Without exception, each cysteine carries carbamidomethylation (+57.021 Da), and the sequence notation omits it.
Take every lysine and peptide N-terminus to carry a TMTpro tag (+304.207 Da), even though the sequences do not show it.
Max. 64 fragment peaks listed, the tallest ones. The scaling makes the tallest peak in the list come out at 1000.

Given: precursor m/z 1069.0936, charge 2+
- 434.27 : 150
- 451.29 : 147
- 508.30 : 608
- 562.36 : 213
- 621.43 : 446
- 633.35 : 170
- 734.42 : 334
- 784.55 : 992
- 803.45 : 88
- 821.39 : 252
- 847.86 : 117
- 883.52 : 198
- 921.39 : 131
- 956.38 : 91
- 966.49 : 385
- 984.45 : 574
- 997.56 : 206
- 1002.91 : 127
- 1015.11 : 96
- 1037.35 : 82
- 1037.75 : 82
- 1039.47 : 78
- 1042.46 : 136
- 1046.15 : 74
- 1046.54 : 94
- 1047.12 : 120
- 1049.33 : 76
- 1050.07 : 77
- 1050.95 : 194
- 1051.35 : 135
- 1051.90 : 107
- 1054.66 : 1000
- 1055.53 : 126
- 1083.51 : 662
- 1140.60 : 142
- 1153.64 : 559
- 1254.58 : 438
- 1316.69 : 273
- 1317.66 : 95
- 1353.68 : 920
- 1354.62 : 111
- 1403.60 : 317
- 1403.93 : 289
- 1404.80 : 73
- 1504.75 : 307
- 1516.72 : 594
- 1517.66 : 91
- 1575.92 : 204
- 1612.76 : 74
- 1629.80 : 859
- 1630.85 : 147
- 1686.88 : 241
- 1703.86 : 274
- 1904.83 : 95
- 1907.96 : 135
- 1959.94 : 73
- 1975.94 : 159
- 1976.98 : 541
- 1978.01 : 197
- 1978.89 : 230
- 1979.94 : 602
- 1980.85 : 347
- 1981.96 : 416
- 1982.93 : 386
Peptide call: EQATSYVGNVYLGK [99%]
Error: +0.7 ppm; Bond coverage: 13 of 13; Protein: Ribonuclease E (KY5_2715c, A0A291Q8D8); Position in protein: 578-591
Peak identities: 434.27 -> b1+ or y1-NH3+, 451.29 -> y1+, 508.30 -> y2+, 562.36 -> b2+, 621.43 -> y3+, 633.35 -> b3+, 734.42 -> b4+, 784.55 -> y4+, 803.45 -> b5-H2O+, 821.39 -> b5+, 883.52 -> y5+, 956.38 -> a6+, 966.49 -> b6-H2O+, 984.45 -> b6+, 997.56 -> y6+, 1054.66 -> y7+, 1055.53 -> y7+ iso1, 1083.51 -> b7+, 1140.60 -> b8+, 1153.64 -> y8+, 1254.58 -> b9+, 1316.69 -> y9+, 1317.66 -> y9+ iso1, 1353.68 -> b10+, 1354.62 -> b10+ iso1, 1403.60 -> y10+, 1504.75 -> y11+, 1516.72 -> b11+, 1517.66 -> b11+ iso1, 1575.92 -> y12+, 1612.76 -> b12-NH3+, 1629.80 -> b12+, 1630.85 -> b12+ iso1, 1686.88 -> b13+ or y13-NH3+, 1703.86 -> y13+

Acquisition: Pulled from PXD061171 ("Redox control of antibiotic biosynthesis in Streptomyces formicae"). The biological material was derived from Streptomyces formicae. The digest was prepared with trypsin. MS/MS on Orbitrap Eclipse, fragmentation by CID. Low-resolution MS/MS; allow 0.5 m/z on fragment masses.